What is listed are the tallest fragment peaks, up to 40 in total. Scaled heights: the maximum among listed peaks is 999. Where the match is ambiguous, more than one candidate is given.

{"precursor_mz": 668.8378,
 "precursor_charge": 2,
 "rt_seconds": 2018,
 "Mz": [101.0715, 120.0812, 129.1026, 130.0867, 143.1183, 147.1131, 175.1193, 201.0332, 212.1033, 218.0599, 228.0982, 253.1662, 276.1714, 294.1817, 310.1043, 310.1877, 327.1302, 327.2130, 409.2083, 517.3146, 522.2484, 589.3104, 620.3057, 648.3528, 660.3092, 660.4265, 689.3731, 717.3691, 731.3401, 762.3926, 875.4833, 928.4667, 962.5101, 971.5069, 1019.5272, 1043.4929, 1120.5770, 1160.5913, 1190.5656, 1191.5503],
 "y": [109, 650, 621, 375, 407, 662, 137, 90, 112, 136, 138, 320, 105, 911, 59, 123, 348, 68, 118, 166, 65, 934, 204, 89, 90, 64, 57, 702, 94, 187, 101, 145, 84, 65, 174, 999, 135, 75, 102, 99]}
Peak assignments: y1 at 147.1131 | y2 at 294.1817 | y3 at 409.2083 | y5 at 620.3057 | b2 at 327.2130 | b4 at 589.3104 | b5 at 717.3691 | b7 at 928.4667 | b8 at 1043.4929 | b8++ at 522.2484 | b9 at 1190.5656 | y1-H2O at 129.1026 | y1-NH3 at 130.0867 | y2-H2O at 276.1714 | y6-NH3 at 731.3401 | b2-NH3 at 310.1877 | a1 at 143.1183 | a5 at 689.3731 | int PN at 212.1033 | int PND at 327.1302 | imm(Q) at 101.0715 | imm(F) at 120.0812
Putative peptide: (+57.02)-LRFDQPNDFK
Posterior probability: 70%
Next best: none found
Observed mass: 1335.661 Da

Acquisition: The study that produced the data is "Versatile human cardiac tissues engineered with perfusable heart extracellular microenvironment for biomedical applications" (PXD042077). The sample derives from Sus scrofa domesticus. Sample conditions: material: decellularized heart extracellular matrix hydrogel. The protein sample was treated with trypsin for digestion. Instrument and fragmentation method: Q Exactive HF, HCD.